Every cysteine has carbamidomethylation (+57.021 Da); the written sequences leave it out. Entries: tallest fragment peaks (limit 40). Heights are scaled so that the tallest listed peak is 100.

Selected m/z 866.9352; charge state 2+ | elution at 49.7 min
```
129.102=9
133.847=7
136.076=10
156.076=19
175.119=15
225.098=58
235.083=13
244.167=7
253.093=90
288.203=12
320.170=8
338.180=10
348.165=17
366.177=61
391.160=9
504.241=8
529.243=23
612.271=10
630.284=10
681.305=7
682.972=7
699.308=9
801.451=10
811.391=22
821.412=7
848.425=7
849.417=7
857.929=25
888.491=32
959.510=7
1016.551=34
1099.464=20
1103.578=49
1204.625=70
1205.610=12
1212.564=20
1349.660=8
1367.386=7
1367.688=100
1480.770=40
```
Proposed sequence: N[+0.9840]HIYTSGASGTNAAVIR (98%)
Elemental formula: C73H117N23O26
Error: +1.1 ppm
Share of listed intensity explained: 78%
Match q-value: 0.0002
Observed mass: 1731.856 Da
Residues the ladder does not order: N1-H2, G7-A8, G10-V15
Annotation: 136.076 = imm Y, 175.119 = y1, 225.098 = a2, 235.083 = b2-H2O, 253.093 = b2, 288.203 = y2, 338.180 = a3, 348.165 = b3-H2O, 366.177 = b3, 529.243 = b4, 612.271 = b5-H2O, 630.284 = b5, 699.308 = b6-H2O, 801.451 = y8, 857.929 = p-H2O²⁺, 888.491 = y9, 1016.551 = y11, 1103.578 = y12, 1204.625 = y13, 1367.688 = y14, 1480.770 = y15

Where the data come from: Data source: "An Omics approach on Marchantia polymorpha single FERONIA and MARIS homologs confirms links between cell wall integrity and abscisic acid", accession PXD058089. Biological source: Marchantia polymorpha. Experimental condition: run type: fraction series; material: thallus with rhizoids; pooled conditions: Tak-1, Tak-2, Mpfer-1, Mpmri-1; extract: strong cation exchange fractionation; fraction: SCX fraction 7. Protein cleavage by trypsin. Fragment spectra were generated by HCD and measured on Q Exactive Plus.